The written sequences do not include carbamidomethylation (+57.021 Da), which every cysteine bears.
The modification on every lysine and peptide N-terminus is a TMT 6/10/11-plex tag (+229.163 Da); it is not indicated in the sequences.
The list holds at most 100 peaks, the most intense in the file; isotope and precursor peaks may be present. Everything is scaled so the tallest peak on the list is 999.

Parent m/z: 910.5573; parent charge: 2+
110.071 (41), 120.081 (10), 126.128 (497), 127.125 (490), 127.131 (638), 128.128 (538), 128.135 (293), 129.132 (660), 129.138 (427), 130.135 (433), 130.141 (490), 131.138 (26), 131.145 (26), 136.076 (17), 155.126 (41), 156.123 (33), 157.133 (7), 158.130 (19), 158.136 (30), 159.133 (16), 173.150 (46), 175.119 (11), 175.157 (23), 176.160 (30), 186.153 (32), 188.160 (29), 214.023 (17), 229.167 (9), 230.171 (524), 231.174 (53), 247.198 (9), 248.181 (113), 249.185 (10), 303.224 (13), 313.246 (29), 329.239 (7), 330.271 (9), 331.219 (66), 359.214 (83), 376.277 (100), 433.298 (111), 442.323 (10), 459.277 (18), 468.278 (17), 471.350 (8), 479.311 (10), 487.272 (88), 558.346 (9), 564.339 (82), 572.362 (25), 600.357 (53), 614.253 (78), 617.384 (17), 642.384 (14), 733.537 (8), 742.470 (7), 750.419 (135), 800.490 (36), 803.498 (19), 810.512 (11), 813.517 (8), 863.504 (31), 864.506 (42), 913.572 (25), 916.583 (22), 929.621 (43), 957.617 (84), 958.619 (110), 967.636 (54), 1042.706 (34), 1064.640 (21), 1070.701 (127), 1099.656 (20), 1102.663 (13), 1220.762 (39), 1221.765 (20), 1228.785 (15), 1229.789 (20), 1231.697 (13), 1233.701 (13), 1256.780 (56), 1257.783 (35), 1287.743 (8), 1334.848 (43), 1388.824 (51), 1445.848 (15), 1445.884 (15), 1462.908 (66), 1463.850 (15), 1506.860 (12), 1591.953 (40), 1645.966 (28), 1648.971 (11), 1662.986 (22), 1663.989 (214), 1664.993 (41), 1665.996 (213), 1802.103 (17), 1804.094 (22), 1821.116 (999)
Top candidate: EQLKIWMGK (prob. 99%)
Mods: only the fixed ones
Intensity explained: 68%
Bonds covered: 8 of 8
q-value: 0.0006
Protein: Serpin H1 (SERPINH1, P50454)
Measured neutral mass: 1819.100 Da
Order not fixed by the main ion series: none
Ions assigned: 129.132 reporter ion; 127.131 reporter ion; 128.128 reporter ion; 230.171 tag ion; 126.128 reporter ion; 127.125 reporter ion; 130.141 reporter ion; 130.135 reporter ion; 129.138 reporter ion; 128.135 reporter ion; 750.419 y4; 1070.701 b5; 433.298 y2; 376.277 y1; 487.272 b2; 957.617 b4; 359.214 b1; 564.339 y3; 331.219 a1; 1256.780 b6; 600.357 b3; 231.174 tag ion iso1; 929.621 a4; 1220.762 y6; 1257.783 b6 iso1; 1042.706 a5; 863.504 y5; 131.138 reporter ion; 131.145 reporter ion; 572.362 a3; 1229.789 a6 iso1; 1221.765 y6 iso1; 459.277 a2; 1228.785 a6; 479.311 b4²⁺

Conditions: In terms of species, the sample is from Homo sapiens. Recorded for this sample: strain: iPSC line with NKX2-1 GFP and SFTPC tdTomato reporters; material: iPSC-derived alveolar epithelial type 2 cells; genotype: doxycycline-inducible KRAS G12D in AAVS1; extract: whole proteome; tmt mix: doxycycline vs vehicle. The protein sample was treated with trypsin for digestion. The data come from Q Exactive HF-X. Fragment peaks have been charge-reduced to 1+ wherever their charge could be determined.